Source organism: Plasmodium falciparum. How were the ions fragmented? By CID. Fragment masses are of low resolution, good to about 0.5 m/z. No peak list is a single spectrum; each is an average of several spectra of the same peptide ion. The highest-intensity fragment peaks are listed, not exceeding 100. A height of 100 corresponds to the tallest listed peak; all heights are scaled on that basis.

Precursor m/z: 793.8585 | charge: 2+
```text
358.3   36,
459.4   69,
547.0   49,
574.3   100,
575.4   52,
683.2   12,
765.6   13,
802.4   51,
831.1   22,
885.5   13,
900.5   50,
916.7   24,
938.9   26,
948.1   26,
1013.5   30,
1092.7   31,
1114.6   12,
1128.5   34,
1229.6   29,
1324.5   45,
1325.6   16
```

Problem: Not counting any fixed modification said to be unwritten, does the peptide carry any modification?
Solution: Yes. Present: phosphorylation on S3.

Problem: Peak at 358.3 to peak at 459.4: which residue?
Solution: The gap is 101.1, which matches threonine (T), residue mass 101.0.

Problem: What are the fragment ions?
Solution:
358.3	y(3) +PNK
459.4	y(4) +T
574.3	y(5) +D
1324.5	y(11)
900.5	b(7)
1013.5	b(8) +I
1128.5	b(9) +D
1229.6	b(10) +T
802.4	b(7)-H3PO4
1325.6	y(11) 13C

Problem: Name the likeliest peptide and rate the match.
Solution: VYS[+79.9663]NENIIDTPNK
Match confidence: 99%

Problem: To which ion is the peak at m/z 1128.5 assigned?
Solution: m/z 1128.5 is assigned as b(9), that is, the first 9 residues (VYSNENIID), charge 1+.

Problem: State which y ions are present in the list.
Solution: y3, y4, y5 and y11.

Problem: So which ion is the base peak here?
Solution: The ion observed at m/z 574.3 is y(5). It represents the last 5 residues (DTPNK), charge 1+.

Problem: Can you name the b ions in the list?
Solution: b7, b8, b9 and b10.